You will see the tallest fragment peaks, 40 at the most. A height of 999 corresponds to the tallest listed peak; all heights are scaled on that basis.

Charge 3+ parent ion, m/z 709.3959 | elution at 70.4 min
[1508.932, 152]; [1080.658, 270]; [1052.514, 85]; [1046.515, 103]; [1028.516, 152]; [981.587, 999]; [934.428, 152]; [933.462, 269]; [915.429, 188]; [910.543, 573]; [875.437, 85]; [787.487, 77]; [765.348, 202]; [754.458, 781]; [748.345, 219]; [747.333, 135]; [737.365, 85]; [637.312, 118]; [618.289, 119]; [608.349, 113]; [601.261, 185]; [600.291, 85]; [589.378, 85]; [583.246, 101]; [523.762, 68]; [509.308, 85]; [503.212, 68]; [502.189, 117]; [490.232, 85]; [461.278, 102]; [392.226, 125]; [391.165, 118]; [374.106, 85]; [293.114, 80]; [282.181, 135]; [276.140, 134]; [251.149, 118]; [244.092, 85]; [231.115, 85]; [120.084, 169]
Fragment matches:
- 754.458: y6
- 910.543: y8 +GV
- 981.587: y9 +A
- 1080.658: y10 +V
- 391.165: b3 +QFD
- 618.289: b5 +QV
- 765.348: b6 +F
- 933.462: b8 +PA
- 1046.515: b9 +L
- 502.189: b4-NH3
- 601.261: b5-NH3
- 747.333: b6-H2O
- 915.429: b8-H2O
- 1028.516: b9-H2O
- 737.365: a6
- 244.092: internal DQ
- 251.149: internal IH
- 282.181: internal PAL
- 490.232: internal FDQV
- 509.308: internal PALVAG
- 120.084: F immonium
Best hit: QFDQVFPALVAGVPIHLFK
How sure: 0.90
Formula: C104H156N24O24 | Calculated monoisotopic mass: 2125.1724 Da | Explained intensity: 71% | Cleavages seen: 8 of 18

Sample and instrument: The digestion used trypsin.